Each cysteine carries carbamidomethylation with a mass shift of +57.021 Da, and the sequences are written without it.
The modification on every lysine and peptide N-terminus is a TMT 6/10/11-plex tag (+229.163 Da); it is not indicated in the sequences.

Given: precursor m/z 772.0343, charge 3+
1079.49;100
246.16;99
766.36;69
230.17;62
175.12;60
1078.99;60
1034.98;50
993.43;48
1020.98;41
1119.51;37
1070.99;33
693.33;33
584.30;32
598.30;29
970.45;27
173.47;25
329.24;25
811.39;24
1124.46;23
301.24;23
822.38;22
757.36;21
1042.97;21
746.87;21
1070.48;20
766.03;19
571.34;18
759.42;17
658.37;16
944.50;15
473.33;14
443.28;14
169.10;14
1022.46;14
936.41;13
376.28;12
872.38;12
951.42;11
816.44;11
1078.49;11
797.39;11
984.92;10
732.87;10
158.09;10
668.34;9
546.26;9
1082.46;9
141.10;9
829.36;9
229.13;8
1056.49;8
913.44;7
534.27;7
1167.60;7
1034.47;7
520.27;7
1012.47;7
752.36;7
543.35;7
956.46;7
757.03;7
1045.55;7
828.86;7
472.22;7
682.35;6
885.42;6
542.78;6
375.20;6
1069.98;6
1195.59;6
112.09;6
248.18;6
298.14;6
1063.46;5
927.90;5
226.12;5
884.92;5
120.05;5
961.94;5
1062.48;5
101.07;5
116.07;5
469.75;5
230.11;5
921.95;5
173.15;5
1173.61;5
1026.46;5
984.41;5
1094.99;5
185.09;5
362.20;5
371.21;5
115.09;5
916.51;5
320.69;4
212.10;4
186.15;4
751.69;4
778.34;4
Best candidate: none found
Observed mass: 2313.081 Da

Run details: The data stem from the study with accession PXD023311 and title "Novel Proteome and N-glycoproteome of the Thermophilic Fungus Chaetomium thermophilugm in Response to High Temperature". Source organism: Thermochaetoides thermophila. The sample: strain: CGMCC 3.17990; material: mycelium; medium: CCM medium; time: 3 days growth; temperature: 30, 50 and 55 °C mixed in one TMT set; fraction: 1. Protease used: trypsin. The instrument in this experiment was Q Exactive Plus; ions were fragmented by HCD.